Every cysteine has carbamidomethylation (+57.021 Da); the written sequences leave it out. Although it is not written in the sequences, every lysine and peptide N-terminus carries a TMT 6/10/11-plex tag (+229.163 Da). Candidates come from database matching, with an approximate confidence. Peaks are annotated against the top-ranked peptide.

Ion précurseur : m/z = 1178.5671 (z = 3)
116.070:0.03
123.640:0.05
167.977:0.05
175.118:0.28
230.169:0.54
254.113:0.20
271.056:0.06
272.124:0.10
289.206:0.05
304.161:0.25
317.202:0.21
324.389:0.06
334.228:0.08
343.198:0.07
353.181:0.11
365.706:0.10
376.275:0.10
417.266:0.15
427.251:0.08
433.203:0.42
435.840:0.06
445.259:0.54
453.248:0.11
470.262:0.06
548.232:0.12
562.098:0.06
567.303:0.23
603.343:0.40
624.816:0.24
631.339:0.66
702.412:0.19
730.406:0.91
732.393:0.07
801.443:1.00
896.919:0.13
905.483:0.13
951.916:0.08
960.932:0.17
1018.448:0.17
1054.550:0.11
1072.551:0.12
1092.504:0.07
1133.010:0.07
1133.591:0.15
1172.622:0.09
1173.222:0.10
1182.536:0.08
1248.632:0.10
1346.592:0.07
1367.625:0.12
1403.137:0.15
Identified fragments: [(175.118, "y(1)"), (304.161, "y(2)"), (433.203, "y(3)"), (548.232, "y(4)"), (905.483, "y(5)"), (453.248, "y(5)++"), (1133.591, "y(7)"), (567.303, "y(7)++"), (1248.632, "y(8)"), (624.816, "y(8)++"), (960.932, "y(14)++"), (1018.448, "y(15)++"), (317.202, "b(1)"), (445.259, "b(2)"), (631.339, "b(3)"), (730.406, "b(4)"), (801.443, "b(5)"), (1072.551, "b(8)"), (427.251, "b(2)-H2O"), (1054.550, "b(8)-H2O"), (289.206, "a(1)"), (417.266, "a(2)"), (603.343, "a(3)"), (702.412, "a(4)"), (254.113, "int PSS-H2O"), (272.124, "int PSS"), (470.262, "int PSSVV"), (230.169, "cleaved tag")]
Leading candidate: SQWVAPSSVVLDDEGQNEDDVEKDEER, near certain, 99%
PTMs: only the fixed ones
Formula: C143[13C]8H235N37[15N]2O58
Calculated mass: 3532.6847 Da
Precursor mass error: -1.5 ppm
Intensity explained: 80%
Bond coverage: 15 of 26
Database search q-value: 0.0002
Protein match: Exosome complex exonuclease RRP44 (Dis3, Q9CSH3)
Position in protein: 300-326
Organism: Mus musculus
Neutral mass: 3532.679 Da
Order taken from the database: P6-S8, V9-D12, E14-D19, V21-E22

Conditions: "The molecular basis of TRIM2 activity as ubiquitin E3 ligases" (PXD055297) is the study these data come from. The study covers Homo sapiens and Mus musculus. The sample: method: TMT isobaric labelling, high pH reversed-phase fractionation, nanoLC-MS/MS DDA; fraction: fraction 7. Proteolytic enzyme: trypsin. How were the ions fragmented? By HCD.